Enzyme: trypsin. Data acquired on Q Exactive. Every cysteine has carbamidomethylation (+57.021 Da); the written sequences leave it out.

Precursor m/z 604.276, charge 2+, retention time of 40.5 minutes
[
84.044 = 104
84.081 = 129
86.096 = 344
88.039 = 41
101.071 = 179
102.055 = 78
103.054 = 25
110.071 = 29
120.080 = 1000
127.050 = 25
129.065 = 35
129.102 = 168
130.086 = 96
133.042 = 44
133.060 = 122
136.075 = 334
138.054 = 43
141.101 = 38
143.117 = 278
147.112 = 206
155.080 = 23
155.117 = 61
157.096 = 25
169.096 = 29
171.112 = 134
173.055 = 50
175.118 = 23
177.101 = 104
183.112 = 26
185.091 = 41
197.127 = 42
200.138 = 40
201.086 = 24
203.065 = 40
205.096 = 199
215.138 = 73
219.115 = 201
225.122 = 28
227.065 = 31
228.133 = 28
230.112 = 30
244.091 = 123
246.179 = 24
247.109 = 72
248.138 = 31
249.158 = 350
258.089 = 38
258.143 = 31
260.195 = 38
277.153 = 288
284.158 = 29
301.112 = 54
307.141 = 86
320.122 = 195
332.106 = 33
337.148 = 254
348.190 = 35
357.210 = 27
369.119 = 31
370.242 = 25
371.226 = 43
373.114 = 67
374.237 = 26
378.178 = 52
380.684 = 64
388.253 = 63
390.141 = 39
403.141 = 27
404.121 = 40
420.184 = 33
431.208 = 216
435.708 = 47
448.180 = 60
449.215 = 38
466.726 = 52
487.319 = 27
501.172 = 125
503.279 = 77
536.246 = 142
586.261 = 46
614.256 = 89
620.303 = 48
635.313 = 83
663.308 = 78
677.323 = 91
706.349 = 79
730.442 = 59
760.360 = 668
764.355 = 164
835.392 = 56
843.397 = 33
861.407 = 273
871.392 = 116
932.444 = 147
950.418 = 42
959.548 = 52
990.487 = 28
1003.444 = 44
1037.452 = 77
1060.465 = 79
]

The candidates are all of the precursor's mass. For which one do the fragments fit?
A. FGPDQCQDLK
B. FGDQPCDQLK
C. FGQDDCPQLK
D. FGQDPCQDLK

The answer is B, FGDQPCDQLK.

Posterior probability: 0.99
Peak labels: y1 (147.11), y2 (260.20), y3 (388.25), y4 (503.28), y5 (663.31), y6 (760.36), y6++ (380.68), y8 (1003.44), y9 (1060.47), b2 (205.10), b3 (320.12), b4 (448.18), y1-H2O (129.10), y1-NH3 (130.09), y3-H2O (370.24), y3-NH3 (371.23), y7-NH3 (871.39), y7-H2O++ (435.71), a2 (177.10), a4 (420.18), GDQ internal (301.11), PCD internal (373.11), CDQ internal (404.12), DQPC internal (501.17), PCDQL internal (614.26), imm Q-NH3 (84.04), imm K-NH3 (84.08), imm L/I (86.10), imm D (88.04), imm Q (101.07), imm F (120.08), imm C(cam) (133.04)
Likely also present: YLAPSGPSGTMK (2+, m/z 604.81): b2 (277.15), b3 (348.19), y6 (620.30), y7 (677.32), y8 (764.36), y9 (861.41), y10 (932.44)